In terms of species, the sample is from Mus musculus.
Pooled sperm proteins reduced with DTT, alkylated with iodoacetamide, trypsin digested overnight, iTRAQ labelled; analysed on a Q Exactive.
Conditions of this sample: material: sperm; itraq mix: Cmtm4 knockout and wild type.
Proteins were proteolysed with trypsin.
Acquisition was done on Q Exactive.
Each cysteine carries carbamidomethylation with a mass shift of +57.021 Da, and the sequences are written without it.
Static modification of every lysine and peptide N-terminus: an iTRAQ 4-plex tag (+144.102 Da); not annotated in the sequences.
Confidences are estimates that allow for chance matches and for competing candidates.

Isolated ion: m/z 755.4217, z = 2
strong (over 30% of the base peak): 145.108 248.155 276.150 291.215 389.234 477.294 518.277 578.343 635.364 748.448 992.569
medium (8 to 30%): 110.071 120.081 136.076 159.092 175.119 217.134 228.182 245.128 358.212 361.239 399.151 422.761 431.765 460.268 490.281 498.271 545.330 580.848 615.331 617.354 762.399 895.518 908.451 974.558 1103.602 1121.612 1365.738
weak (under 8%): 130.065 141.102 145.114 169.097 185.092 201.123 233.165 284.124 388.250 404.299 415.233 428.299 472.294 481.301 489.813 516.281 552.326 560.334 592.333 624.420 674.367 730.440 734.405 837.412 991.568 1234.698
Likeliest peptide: MIEPFLGTWK
P(correct): 99%
Modified residues: only the fixed ones | Elemental formula: C67[13C]6H112N14[15N]2O16S | Precursor error: -1.1 ppm | Explained intensity: 78% | Observed mass: 1508.829 Da | Order not fixed by the main ion series: none
Explained peaks: 291.215 is y1, 477.294 is y2, 578.343 is y3, 635.364 is y4, 748.448 is y5, 895.518 is y6, 992.569 is y7, 1121.612 is y8, 1234.698 is y9, 276.150 is b1, 389.234 is b2, 518.277 is b3, 615.331 is b4, 762.399 is b5, 460.268 is y2-NH3, 560.334 is y3-H2O, 617.354 is y4-H2O, 730.440 is y5-H2O, 974.558 is y7-H2O, 1103.602 is y8-H2O, 248.155 is a1, 361.239 is a2, 490.281 is a3, 734.405 is a5, 217.134 is internal-PF-CO, 245.128 is internal-PF, 358.212 is internal-PFL, 415.233 is internal-PFLG, 516.281 is internal-PFLGT, 120.081 is immonium F, 159.092 is immonium W, 145.108 is intact tag